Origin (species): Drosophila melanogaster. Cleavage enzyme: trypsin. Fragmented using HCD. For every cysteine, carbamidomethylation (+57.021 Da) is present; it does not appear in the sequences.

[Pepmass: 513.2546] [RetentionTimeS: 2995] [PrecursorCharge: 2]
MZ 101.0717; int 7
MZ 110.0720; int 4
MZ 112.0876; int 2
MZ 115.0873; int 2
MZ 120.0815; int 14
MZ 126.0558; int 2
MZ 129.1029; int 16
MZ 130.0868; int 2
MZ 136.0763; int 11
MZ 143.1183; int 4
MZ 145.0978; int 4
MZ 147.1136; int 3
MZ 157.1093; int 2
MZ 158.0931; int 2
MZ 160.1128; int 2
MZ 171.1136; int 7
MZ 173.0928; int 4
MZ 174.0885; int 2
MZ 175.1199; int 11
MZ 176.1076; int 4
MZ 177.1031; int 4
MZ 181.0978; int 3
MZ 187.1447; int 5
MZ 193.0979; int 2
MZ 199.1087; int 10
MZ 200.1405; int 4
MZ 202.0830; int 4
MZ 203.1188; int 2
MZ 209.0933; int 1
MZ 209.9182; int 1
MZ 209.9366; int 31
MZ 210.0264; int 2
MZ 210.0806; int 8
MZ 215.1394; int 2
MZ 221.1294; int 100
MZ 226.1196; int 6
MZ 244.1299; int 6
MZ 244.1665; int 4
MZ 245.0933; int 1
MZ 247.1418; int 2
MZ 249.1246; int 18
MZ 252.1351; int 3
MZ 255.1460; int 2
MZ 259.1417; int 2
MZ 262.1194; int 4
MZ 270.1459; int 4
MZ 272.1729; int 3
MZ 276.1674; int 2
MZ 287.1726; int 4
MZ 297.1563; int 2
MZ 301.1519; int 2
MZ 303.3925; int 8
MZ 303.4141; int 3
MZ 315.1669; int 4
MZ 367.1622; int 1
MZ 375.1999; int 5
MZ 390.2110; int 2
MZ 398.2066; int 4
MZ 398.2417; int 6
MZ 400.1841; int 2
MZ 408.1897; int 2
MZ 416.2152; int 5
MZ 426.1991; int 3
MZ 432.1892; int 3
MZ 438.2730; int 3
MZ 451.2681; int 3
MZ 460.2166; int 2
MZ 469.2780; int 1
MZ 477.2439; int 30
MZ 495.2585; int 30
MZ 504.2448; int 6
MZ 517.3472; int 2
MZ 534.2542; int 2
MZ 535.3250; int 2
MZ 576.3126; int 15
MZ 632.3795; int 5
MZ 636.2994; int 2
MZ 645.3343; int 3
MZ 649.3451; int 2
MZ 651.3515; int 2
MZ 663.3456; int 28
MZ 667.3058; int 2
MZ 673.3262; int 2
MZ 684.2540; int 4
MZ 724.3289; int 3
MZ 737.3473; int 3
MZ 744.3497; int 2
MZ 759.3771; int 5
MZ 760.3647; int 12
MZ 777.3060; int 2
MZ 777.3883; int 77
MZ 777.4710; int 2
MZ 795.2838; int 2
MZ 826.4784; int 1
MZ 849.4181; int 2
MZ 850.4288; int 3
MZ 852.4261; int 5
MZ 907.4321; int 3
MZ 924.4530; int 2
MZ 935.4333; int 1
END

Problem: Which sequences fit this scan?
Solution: TFNSVSNTR
Confidence in the match: very strong, 99%
Competing matches: nothing close

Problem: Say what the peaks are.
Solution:
imm. R-NH3: 112.0876
imm. F: 120.0815
y1-H2O: 157.1093
y1-NH3: 158.0931
internal-NS-CO: 174.0885
y1: 175.1199
internal-NS: 202.0830
a2: 221.1294
b2: 249.1246
y2-NH3: 259.1417
internal-FN: 262.1194
y2: 276.1674
internal-NSV: 301.1519
y3: 390.2110
b4-H2O: 432.1892
y4-NH3: 460.2166
y4: 477.2439
y5: 576.3126
b6: 636.2994
y6-H2O: 645.3343
y6: 663.3456
y7-H2O: 759.3771
y7-NH3: 760.3647
y7: 777.3883
y8-NH3: 907.4321
y8: 924.4530
Probably co-isolated: AGVDKGTDAGYEAER/3 at m/z 513.58, with y3 375.1999, y4 504.2448, y5 667.3058, y6 724.3289